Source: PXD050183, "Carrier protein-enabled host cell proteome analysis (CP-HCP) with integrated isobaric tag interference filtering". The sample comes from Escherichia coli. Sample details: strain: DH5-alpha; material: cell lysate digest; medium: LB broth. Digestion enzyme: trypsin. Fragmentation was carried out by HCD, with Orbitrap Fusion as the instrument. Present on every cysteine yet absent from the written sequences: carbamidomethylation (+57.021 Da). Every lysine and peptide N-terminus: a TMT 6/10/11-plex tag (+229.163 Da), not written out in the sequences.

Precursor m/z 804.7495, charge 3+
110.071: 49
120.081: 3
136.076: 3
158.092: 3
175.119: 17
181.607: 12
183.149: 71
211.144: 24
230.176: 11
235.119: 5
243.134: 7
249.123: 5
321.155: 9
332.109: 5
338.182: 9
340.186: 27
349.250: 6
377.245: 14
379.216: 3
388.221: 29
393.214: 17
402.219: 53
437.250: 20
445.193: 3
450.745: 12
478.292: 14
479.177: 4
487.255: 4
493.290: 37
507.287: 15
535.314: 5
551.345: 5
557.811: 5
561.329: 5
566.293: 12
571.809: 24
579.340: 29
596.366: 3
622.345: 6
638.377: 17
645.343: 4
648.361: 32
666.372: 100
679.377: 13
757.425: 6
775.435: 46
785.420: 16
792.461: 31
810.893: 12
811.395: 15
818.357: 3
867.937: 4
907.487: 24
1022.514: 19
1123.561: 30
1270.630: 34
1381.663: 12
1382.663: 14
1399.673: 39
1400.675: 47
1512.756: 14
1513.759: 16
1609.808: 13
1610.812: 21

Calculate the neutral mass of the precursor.
The neutral mass is 2411.227 Da, from (m/z − 1.00728) × 3.

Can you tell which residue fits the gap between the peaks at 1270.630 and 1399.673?
The peaks are 129.043 apart, matching glutamate (E) with residue mass 129.043.

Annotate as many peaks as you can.
y1 at 175.119, y2 at 338.182, y3 at 437.250, y4 at 566.293, y5 at 679.377, y6 at 792.461, y7 at 907.487, y8 at 1022.514, y9 at 1123.561, y10 at 1270.630, y11 at 1399.673, y12 at 1512.756, y13 at 1609.808, b4 at 666.372, b5^2 at 402.219, b6^2 at 450.745, b7^2 at 507.287, b8^2 at 571.809, b9^2 at 645.343, b12^2 at 810.893, y1-NH3 at 158.092, y2-NH3 at 321.155, y6-NH3 at 775.435, y6-NH3^2 at 388.221, y11-H2O at 1381.663, b4-H2O at 648.361, b5-H2O at 785.420, b5-H2O^2 at 393.214, internal-PI-CO at 183.149, internal-PI at 211.144, internal-HP at 235.119, internal-IE at 243.134, internal-FT at 249.123, internal-TDD at 332.109, internal-PIE at 340.186, internal-TDDI at 445.193, internal-FTDD at 479.177, internal-PIEF at 487.255, imm. H at 110.071, imm. F at 120.081, imm. Y at 136.076, b12^2 isotope at 811.395, y11-H2O isotope at 1382.663, y11 isotope at 1400.675, y12 isotope at 1513.759, y13 isotope at 1610.812

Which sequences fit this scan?
FTTSHPIEFTDDIIEVYR
Estimated confidence: 0.99

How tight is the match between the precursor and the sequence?
m/z (calc) = 804.7477; error = +2.3 ppm.

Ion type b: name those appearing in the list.
b4, b5, b6, b7, b8, b9 and b12.